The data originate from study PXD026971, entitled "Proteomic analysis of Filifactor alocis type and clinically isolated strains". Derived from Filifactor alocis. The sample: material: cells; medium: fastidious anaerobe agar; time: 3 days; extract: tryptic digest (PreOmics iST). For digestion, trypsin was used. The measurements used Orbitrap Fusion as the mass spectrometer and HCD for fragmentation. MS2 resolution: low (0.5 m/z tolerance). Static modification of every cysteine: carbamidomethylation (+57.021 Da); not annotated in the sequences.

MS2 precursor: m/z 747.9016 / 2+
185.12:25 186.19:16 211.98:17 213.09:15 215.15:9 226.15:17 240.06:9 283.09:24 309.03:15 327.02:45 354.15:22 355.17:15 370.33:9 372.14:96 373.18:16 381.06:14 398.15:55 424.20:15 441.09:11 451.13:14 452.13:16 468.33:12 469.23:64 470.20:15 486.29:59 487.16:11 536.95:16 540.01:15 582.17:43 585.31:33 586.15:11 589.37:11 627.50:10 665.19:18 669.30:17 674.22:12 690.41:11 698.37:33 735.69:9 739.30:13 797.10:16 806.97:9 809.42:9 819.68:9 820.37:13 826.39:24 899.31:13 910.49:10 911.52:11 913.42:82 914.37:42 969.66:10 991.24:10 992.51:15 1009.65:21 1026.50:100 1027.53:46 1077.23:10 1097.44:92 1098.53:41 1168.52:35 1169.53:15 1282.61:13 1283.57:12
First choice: DPNAALSQIVNPQK (prob. 99%)
Molecular formula: C64H107N19O22
Mass error: +3.2 ppm
Matched intensity: 75%
Backbone bonds with an ion: 11 of 13
Source protein: Threonine synthase (thrC, D6GPY9)
Organism: Filifactor alocis
Order taken from the database: P12-K14
Interpreted peaks: 1026.50 [y9+], 372.14 [y3+], 1097.44 [y10+], 913.42 [y8+], 469.23 [b5+], 486.29 [y4+], 398.15 [b4+], 1027.53 [y9+ isotope], 327.02 [b3+], 582.17 [b6+], 914.37 [y8+ isotope], 1098.53 [y10+ isotope], 1168.52 [y11+], 698.37 [y6+], 585.31 [y5+], 185.12 [a2+], 826.39 [y7+], 354.15 [y3-H2O+], 669.30 [b7+], 373.18 [y3+ isotope], 452.13 [b5-NH3+], 470.20 [b5+ isotope], 309.03 [b3-H2O+], 992.51 [b10-NH3+], 1169.53 [y11+ isotope], 381.06 [b4-NH3+], 451.13 [b5-H2O+], 1282.61 [y12+], 1283.57 [y12+ isotope], 586.15 [y5+ isotope], 690.41 [y13++], 487.16 [y4+ isotope], 441.09 [a5+], 910.49 [b9+], 809.42 [y7-NH3+]